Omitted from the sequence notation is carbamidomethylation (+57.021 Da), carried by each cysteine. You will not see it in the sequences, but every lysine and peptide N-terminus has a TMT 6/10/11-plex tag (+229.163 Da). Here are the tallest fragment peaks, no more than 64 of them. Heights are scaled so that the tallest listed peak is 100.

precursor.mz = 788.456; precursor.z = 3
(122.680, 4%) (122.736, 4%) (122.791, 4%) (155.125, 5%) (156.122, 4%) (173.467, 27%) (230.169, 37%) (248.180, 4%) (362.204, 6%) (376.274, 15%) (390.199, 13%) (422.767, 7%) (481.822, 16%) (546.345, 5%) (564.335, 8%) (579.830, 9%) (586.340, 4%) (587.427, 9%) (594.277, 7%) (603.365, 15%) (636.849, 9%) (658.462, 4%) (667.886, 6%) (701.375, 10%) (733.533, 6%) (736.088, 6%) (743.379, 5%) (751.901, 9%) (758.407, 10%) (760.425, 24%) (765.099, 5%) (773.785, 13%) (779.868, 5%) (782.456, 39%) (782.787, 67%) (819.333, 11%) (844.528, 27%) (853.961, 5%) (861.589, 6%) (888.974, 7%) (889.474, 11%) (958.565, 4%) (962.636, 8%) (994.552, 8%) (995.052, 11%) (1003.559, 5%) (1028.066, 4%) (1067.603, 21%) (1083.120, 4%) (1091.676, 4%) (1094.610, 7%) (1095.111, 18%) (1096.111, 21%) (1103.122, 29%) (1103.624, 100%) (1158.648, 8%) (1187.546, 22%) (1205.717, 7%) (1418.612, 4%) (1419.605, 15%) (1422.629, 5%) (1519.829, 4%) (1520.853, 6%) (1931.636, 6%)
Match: KAADNAENETQKK (firm, 99%)
PTMs: only the fixed ones
Elemental formula: C90[13C]16H179N23[15N]4O32
Calculated mass: 2362.3628 Da
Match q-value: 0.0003
From protein: Dipeptidyl peptidase 3 (CTHT_0009590, G0S0D1)
Residues: 263-275
Taxon: Chaetomium thermophilum
Neutral mass: 2362.346 Da
Stretches of unproven order: A3-D4
Fragment assignments:
* 782.787 = parent-NH3³⁺
* 782.456 = parent-H2O³⁺
* 230.169 = tag ion
* 844.528 = b(4)
* 760.425 = y(9)²⁺
* 481.822 = y(4)²⁺
* 603.365 = y(6)²⁺
* 376.274 = y(1)
* 889.474 = y(12)²⁺ isotope
* 995.052 = b(12)²⁺ isotope
* 701.375 = b(9)²⁺
* 587.427 = b(1)
* 751.901 = b(10)²⁺
* 579.830 = b(7)²⁺
* 636.849 = b(8)²⁺
* 962.636 = y(4)
* 1158.648 = b(7)
* 994.552 = b(12)²⁺
* 888.974 = y(12)²⁺
* 422.767 = b(4)²⁺
* 1205.717 = y(6)
* 667.886 = y(7)²⁺
* 733.533 = y(2)
* 861.589 = y(3)
* 546.345 = y(5)²⁺
* 743.379 = b(10)-NH3²⁺
* 658.462 = b(2)
* 958.565 = b(5)
* 1091.676 = y(5)
* 1519.829 = y(9)

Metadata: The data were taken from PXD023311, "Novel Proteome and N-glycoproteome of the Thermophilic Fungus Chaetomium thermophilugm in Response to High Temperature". The material is from Thermochaetoides thermophila. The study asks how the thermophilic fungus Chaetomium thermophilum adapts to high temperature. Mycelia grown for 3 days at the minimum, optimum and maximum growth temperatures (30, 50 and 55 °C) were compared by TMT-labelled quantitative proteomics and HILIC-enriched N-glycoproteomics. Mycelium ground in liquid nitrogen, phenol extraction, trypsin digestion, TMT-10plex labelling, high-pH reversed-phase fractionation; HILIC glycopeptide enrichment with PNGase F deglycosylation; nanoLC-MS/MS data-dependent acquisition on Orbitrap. The sample: strain: CGMCC 3.17990; material: mycelium; medium: CCM medium; time: 3 days growth; temperature: 30, 50 and 55 °C mixed in one TMT set; fraction: 17. The proteins were cleaved with trypsin. Instrument and fragmentation method: Q Exactive Plus, HCD.